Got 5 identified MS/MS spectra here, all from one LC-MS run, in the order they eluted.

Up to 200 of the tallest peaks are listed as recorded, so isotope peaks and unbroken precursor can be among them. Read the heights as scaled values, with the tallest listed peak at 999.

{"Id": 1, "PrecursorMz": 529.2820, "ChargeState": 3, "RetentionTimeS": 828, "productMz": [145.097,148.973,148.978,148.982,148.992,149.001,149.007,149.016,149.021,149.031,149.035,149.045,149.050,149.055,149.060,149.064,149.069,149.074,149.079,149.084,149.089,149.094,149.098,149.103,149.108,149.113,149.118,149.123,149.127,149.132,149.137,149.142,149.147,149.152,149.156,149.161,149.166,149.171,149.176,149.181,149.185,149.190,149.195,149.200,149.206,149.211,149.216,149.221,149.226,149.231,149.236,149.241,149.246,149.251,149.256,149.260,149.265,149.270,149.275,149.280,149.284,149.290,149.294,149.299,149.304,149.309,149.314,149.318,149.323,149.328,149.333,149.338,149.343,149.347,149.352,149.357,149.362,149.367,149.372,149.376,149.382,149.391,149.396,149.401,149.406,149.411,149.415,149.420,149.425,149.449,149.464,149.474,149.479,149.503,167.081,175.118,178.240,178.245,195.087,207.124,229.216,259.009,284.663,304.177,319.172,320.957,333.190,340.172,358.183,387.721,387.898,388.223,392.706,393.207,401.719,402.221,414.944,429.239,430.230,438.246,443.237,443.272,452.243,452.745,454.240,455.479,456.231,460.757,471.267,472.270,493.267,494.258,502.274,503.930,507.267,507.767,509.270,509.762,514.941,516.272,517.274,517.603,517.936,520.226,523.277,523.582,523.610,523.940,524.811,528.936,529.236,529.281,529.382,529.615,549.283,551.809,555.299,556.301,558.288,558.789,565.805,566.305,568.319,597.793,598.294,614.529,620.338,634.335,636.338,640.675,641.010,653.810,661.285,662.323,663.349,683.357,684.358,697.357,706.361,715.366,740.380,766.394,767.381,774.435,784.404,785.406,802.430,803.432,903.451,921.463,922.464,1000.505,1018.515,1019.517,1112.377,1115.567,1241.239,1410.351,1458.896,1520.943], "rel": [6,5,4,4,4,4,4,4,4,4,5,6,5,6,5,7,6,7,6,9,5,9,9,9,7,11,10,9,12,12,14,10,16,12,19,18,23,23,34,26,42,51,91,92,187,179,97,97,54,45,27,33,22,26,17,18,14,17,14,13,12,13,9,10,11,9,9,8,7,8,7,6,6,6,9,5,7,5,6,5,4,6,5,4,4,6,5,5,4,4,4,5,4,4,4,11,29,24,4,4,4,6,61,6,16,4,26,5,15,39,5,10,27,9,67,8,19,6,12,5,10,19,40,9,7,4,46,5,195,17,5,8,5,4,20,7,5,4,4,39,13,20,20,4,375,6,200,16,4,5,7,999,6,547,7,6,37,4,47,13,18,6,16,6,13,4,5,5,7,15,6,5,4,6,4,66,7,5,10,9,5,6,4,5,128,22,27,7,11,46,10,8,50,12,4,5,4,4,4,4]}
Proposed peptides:
#1 RGGSLPPHTQVHGSR (0.99)
Mass error: +0.5 ppm
From protein: Basement membrane-specific heparan sulfate proteoglycan core protein (HSPG2, P98160)
Residues: 2087-2101
Peaks accounted for: precursor(3+) at 529.281; precursor(3+) isotope at 529.615; precursor-H2O(3+) at 523.277; precursor-H2O(3+) isotope at 523.610; b5 at 471.267; y7 at 784.404; b8(2+) at 401.719; y6 at 683.357; b6(2+) at 284.663; y9 at 1018.515; y10(2+) at 558.288; y4 at 456.231; y8 at 921.463; b9(2+) at 452.243; b10(2+) at 516.272; y5 at 555.299; b8 at 802.430; y7(2+) at 392.706; b7(2+) at 333.190; y7 isotope at 785.406; b10-H2O(2+) at 507.267; a5 at 443.272; b11(2+) at 565.805; b5 isotope at 472.270; y3 at 319.172; precursor-H2O(3+) 2nd isotope at 523.940; b6 at 568.319; b4 at 358.183; y10(2+) isotope at 558.789; y9 isotope at 1019.517; y1 at 175.118; y8-H2O at 903.451; b9-H2O(2+) at 443.237; b14(2+) at 706.361; y8 isotope at 922.464; y14(2+) at 715.366; b9(2+) isotope at 452.745; y7(2+) isotope at 393.207; y9-H2O at 1000.505; b8(2+) isotope at 402.221; b8 isotope at 803.432; y6 isotope at 684.358; b5-NH3 at 454.240; b10-H2O(2+) isotope at 507.767; y10-H2O(2+) at 549.283; y7-H2O at 766.394; b11(2+) isotope at 566.305; b12(2+) at 634.335; b14-H2O(2+) at 697.357; b4-H2O at 340.172; a8 at 774.435; y10 at 1115.567; y5 isotope at 556.301; internal HG at 195.087; y9(2+) at 509.762; y7-NH3 at 767.381

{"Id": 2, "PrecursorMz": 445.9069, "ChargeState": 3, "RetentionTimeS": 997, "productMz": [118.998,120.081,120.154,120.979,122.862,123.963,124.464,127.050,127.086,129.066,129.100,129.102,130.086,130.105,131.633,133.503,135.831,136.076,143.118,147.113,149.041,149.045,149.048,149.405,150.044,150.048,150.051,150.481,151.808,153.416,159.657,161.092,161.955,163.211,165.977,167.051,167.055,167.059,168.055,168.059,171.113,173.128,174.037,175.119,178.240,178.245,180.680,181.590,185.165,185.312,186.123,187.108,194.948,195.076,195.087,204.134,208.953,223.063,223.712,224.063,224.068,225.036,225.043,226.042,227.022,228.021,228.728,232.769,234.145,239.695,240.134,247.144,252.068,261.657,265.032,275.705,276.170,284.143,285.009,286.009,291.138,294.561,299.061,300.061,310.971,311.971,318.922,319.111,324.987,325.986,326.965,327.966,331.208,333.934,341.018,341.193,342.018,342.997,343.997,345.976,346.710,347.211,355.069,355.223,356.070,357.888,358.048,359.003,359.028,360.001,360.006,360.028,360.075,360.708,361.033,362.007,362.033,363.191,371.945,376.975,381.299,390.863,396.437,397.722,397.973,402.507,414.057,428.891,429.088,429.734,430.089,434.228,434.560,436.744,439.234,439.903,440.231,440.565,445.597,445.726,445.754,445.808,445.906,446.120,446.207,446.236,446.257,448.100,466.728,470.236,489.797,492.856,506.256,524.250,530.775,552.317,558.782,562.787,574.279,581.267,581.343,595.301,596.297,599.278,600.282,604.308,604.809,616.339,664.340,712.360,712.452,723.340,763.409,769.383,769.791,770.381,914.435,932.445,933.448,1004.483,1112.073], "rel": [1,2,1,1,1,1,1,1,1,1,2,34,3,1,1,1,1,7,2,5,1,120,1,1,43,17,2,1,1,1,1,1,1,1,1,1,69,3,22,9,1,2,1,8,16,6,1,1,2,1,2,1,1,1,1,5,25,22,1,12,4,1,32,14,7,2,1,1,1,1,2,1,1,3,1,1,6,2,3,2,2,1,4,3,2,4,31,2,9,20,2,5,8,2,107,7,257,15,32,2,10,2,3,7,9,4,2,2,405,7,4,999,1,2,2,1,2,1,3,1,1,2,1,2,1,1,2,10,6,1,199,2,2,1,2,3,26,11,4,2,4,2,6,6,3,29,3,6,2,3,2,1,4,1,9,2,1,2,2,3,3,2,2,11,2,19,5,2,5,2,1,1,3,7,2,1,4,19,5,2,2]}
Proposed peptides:
#1 KFKYGIEEHGK (0.90)
Mass error: +0.4 ppm
From protein: Gap junction alpha-1 protein (GJA1, P17302)
Residues: 134-144
Peaks accounted for: y1-H2O at 129.102; precursor-NH3(3+) at 440.231; y10(2+) at 604.308; y8 at 932.445; precursor-NH3(3+) isotope at 440.565; y5 at 599.278; y9(2+) at 530.775; y3 at 341.193; y7 at 769.383; imm. Y at 136.076; b2 at 276.170; precursor(3+) at 445.906; y8 isotope at 933.448; y2 at 204.134; y1 at 147.113; y10(2+) isotope at 604.809; y8-H2O at 914.435; y4 at 470.236; y1-NH3 at 130.086; y5-H2O at 581.267; precursor-H2O(3+) at 439.903; imm. F at 120.081; y5 isotope at 600.282; y6 at 712.360; y2-H2O at 186.123; y5-H2O(2+) at 291.138; b6-NH3(2+) at 360.708; y8(2+) at 466.728; b10(2+) at 595.301; y7 isotope at 770.381; y2-NH3 at 187.108; y1-H2O isotope at 130.105

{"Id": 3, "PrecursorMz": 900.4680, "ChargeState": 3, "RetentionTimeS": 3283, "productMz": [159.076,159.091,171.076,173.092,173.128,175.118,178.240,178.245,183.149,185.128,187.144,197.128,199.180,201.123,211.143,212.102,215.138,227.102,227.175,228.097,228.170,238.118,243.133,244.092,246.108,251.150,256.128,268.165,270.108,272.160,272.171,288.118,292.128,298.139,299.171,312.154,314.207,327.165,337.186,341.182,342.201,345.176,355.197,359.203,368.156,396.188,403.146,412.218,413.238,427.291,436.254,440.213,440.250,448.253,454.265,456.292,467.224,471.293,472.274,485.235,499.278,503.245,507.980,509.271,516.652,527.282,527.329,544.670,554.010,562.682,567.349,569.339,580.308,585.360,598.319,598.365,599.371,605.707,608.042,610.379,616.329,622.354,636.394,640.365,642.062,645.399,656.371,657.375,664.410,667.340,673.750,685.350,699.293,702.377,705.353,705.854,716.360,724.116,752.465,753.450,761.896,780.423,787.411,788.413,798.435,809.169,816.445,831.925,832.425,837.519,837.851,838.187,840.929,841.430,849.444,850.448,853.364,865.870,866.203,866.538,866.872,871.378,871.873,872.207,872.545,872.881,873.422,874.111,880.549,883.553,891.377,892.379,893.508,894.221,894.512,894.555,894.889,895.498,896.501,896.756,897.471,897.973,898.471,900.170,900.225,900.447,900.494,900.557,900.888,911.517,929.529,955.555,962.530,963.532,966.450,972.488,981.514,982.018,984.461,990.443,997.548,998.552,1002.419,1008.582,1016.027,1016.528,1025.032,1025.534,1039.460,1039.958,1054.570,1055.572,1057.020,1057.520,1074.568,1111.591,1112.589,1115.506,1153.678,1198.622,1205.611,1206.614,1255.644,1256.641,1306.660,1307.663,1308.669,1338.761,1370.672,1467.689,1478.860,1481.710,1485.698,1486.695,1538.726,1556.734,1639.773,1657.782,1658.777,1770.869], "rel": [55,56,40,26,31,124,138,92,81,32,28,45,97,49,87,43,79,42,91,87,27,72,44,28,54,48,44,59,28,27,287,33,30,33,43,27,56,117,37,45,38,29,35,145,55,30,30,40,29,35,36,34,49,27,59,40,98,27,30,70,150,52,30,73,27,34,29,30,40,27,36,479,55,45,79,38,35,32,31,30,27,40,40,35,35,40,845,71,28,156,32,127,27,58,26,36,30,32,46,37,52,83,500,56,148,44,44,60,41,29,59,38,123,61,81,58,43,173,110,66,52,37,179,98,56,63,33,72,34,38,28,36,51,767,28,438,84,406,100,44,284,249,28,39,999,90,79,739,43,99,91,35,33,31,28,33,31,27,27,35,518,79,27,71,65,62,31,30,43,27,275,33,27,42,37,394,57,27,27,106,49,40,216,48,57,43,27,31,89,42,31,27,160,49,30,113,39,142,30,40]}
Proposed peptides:
#1 SASVSALSLIITADDGSGGPLMSPLSPR (0.99)
Mass error: -1.0 ppm
From protein: Microtubule-associated serine/threonine-protein kinase 3 (MAST3, O60307)
Residues: 896-923
Peaks accounted for: y6 at 656.371; y9 at 997.548; y7 at 787.411; y5 at 569.339; y11 at 1111.591; y2 at 272.171; y10 at 1054.570; y13 at 1255.644; y15 at 1485.698; y9(2+) at 499.278; b9-H2O at 798.435; y3 at 359.203; y17 at 1657.782; b8-H2O at 685.350; y1 at 175.118; b4-H2O at 327.165; y16 at 1556.734; y12 at 1198.622; b10-H2O at 911.517; internal LI-CO at 199.180; b10 at 929.529; internal LI at 227.175; y14 at 1370.672; internal PL at 211.143; b3-H2O at 228.097; internal PL-CO at 183.149; internal IT at 215.138; y9 isotope at 998.552; b7-H2O at 598.319; y6 isotope at 657.375; b6-H2O at 485.235; internal GPL at 268.165; y11 isotope at 1112.589; internal LSL at 314.207; y7 isotope at 788.413; b2 at 159.076; b3 at 246.108; b6 at 503.245; internal LS at 201.123; y15 isotope at 1486.695; y13 isotope at 1256.641; internal IT-H2O at 197.128; b9 at 816.445; internal GGP at 212.102; y15-H2O at 1467.689; y18 at 1770.869; y17-H2O at 1639.773; internal LSLI at 427.291; internal TAD at 288.118; y10 isotope at 1055.572; internal AL at 185.128; internal LS-CO at 173.128; y17 isotope at 1658.777; internal TADD at 403.146; y16-H2O at 1538.726; b4 at 345.176; internal TAD-H2O at 270.108; internal IT-CO at 187.144; internal SAL at 272.160; b7 at 616.329; internal TA at 173.092

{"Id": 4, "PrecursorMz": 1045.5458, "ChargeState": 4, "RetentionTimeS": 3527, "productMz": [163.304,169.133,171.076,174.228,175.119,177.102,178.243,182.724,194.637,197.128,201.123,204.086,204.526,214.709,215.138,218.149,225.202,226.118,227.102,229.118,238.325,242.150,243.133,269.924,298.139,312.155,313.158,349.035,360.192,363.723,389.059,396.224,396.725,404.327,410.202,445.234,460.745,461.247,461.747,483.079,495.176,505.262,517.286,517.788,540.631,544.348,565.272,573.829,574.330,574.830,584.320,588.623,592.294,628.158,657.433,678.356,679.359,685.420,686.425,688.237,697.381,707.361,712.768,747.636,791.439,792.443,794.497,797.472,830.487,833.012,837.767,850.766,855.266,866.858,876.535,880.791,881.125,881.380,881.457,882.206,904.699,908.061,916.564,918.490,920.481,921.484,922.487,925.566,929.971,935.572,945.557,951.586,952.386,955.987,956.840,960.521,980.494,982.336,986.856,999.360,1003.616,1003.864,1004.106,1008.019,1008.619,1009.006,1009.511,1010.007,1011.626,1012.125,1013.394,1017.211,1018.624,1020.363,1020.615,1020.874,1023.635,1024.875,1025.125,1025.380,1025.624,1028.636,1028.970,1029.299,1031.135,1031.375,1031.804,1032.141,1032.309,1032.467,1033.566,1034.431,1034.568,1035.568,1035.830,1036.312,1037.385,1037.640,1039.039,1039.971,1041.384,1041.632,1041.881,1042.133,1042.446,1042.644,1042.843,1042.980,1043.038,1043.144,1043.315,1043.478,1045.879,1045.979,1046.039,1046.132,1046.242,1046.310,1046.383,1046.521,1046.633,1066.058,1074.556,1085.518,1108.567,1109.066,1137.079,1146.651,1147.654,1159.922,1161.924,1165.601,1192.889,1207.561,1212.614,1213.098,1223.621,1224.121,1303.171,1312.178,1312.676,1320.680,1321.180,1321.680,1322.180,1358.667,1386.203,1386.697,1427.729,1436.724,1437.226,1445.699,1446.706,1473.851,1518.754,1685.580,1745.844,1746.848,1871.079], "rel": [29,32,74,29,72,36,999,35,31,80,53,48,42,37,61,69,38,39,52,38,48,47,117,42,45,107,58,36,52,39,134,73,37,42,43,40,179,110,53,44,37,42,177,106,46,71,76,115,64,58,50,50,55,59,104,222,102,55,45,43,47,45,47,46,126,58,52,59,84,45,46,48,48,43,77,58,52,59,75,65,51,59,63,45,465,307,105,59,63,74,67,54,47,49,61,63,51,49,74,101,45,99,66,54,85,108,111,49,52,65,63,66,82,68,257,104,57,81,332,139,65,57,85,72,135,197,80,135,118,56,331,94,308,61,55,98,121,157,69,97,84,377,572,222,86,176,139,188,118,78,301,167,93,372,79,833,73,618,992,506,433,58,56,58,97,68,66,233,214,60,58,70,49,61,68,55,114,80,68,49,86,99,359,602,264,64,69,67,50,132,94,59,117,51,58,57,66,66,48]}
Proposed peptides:
#1 HAQDLILEIIYTEPVDLSLGTLGEISGHQLMSLSTADAK (0.90)
Mass error: +2.0 ppm
From protein: Phytanoyl-CoA hydroxylase-interacting protein (PHYHIP, Q92561)
Residues: 278-316
Peaks accounted for: b8 at 920.481; b9 at 1033.566; b9 isotope at 1034.568; b8 isotope at 921.484; b10 at 1146.651; b6 at 678.356; b10 isotope at 1147.654; b8(2+) at 460.745; b9(2+) at 517.286; b7 at 791.439; b10(2+) at 573.829; b8(2+) isotope at 461.247; internal PVD at 312.155; b9(2+) isotope at 517.788; b8 2nd isotope at 922.487; b6 isotope at 679.359; y26(2+) at 1320.680; y22(2+) at 1108.567; y26-NH3(2+) isotope at 1312.676; b5 at 565.272; y26(3+) 2nd isotope at 881.457; b7(2+) at 396.224; y2 at 218.149; y22(2+) isotope at 1109.066; b10(2+) isotope at 574.330; y13 at 1358.667; b9 2nd isotope at 1035.568; y14 at 1445.699; y26(3+) at 880.791; b7 isotope at 792.443; b10(2+) 2nd isotope at 574.830; y6 at 592.294; b8(2+) 2nd isotope at 461.747; y2-NH3 at 201.123; y26(3+) isotope at 881.125; y26-NH3(2+) at 1312.178; y5 at 505.262; b7(2+) isotope at 396.725

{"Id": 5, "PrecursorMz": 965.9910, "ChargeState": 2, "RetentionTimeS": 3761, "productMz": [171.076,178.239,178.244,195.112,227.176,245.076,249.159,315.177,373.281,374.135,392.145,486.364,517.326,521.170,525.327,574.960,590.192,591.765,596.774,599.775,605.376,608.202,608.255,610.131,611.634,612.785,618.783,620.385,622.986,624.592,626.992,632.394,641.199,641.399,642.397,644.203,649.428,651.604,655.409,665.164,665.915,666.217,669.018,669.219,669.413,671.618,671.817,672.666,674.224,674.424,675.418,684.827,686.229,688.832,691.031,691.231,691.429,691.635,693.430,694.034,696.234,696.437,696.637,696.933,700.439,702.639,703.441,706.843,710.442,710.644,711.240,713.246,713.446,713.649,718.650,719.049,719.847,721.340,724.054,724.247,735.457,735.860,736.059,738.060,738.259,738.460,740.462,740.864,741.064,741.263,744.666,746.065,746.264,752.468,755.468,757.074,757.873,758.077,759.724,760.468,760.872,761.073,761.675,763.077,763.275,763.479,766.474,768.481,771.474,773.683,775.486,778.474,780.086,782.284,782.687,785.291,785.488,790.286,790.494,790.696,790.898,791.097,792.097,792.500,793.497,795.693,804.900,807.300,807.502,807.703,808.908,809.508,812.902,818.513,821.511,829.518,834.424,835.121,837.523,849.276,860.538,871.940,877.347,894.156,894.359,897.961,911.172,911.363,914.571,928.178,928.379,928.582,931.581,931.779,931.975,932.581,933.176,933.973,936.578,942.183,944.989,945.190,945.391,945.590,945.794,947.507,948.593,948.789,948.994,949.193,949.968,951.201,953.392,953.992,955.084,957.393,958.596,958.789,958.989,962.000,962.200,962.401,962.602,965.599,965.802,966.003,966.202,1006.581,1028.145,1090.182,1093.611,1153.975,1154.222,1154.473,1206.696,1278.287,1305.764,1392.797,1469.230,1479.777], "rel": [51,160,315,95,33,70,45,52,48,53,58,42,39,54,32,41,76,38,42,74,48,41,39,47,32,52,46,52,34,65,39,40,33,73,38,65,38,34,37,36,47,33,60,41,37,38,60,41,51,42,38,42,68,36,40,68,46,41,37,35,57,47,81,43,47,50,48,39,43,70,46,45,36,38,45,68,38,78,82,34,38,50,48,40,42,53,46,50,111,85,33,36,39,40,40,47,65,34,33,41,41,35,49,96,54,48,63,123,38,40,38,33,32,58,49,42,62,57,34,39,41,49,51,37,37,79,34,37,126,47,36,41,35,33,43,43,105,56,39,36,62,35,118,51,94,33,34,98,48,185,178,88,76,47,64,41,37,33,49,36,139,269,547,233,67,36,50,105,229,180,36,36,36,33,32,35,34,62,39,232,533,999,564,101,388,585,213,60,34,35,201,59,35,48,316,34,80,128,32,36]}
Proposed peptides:
#1 EDFM(+15.99)SVLSDIEYILIK (0.90)
Mass error: +1.5 ppm
From protein: Laminin subunit alpha-1 (LAMA1, P25391)
Residues: 1308-1323
Peaks accounted for: y10 at 1206.696; y9 at 1093.611; y12 at 1392.797; y11 at 1305.764; b2 at 245.076; y8 at 1006.581; b3 at 392.145; b4-H2O at 521.170; b3-H2O at 374.135; y3 at 373.281; y4 at 486.364; b5-H2O at 608.202; y5 at 649.428; y6 at 778.474

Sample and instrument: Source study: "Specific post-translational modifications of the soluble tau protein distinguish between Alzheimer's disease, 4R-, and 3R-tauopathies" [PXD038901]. The material is from Homo sapiens. Experimental condition: material: post mortem brain cortex. Enzyme used for proteolysis: trypsin. Measured on Orbitrap Fusion Lumos (HCD).